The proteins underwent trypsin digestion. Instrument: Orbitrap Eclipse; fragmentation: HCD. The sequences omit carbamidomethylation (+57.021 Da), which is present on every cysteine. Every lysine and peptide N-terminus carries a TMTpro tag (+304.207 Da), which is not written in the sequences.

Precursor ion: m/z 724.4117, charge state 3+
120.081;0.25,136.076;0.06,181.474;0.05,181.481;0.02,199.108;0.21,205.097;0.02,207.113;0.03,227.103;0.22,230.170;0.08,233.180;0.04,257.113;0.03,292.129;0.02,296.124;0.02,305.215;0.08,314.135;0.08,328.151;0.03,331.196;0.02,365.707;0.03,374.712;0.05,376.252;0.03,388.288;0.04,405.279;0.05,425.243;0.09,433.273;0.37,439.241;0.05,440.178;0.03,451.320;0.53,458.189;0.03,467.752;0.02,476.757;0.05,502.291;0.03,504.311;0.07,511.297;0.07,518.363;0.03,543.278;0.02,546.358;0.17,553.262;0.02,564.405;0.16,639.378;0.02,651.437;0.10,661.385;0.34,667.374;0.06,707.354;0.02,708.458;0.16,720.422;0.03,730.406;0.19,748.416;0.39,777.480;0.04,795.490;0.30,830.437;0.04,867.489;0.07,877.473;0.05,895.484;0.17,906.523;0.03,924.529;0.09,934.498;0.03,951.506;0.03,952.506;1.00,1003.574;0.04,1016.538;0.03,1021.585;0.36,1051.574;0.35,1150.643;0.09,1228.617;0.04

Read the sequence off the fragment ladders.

Neutral precursor mass: 2170.213 Da, from m/z 724.4117 at charge 3+.

y series, read from the C-terminus, beginning at water plus a proton (19.018):
y1 451.320: +432.302 = K(+304.21)
y2 564.405: +113.085 = L/I
y3 651.437: +87.032 = S
y4 708.458: +57.021 = G
y5 795.490: +87.032 = S
y6 924.529: +129.039 = E
y7 1021.585: +97.056 = P
Gap between the last y ion and the whole peptide (MH+): 1149.64 = residues not identified by this step

b fragments, read from the N-terminus, starting with one proton (1.007):
b1 433.273: +432.266 = Q with the terminal +304.21
b2 546.358: +113.085 = L/I
b3 661.385: +115.027 = D
b4 748.416: +87.031 = S
b5 895.484: +147.068 = F
b6 952.506: +57.022 = G
b7 1051.574: +99.068 = V
b8 1150.643: +99.069 = V

The assignment is QIDSFGVVPESGSLK, and calculation gives its mass as 2170.213 Da. The steps do not tell L from I, so the letters chosen there are not shown by the ladders.

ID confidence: very strong
Ion assignments: 952.51 -> b6, 451.32 -> y1, 748.42 -> b4, 433.27 -> b1, 1021.59 -> y7, 1051.57 -> b7, 661.39 -> b3, 795.49 -> y5, 120.08 -> imm F, 227.10 -> internal PE, 199.11 -> internal PE-CO, 730.41 -> b4-H2O, 895.48 -> b5, 546.36 -> b2, 564.41 -> y2, 708.46 -> y4, 651.44 -> y3, 924.53 -> y6, 1150.64 -> b8, 305.22 -> cleaved tag, 314.14 -> internal PES, 867.49 -> a5, 511.30 -> y7^2, 405.28 -> a1, 877.47 -> b5-H2O, 777.48 -> y5-H2O, 1003.57 -> y7-H2O, 518.36 -> a2, 720.42 -> a4, 502.29 -> y7-H2O^2, 906.52 -> y6-H2O, 934.50 -> b6-H2O, 458.19 -> internal PESGS, 296.12 -> internal PES-H2O, 292.13 -> internal SFG, 205.10 -> internal FG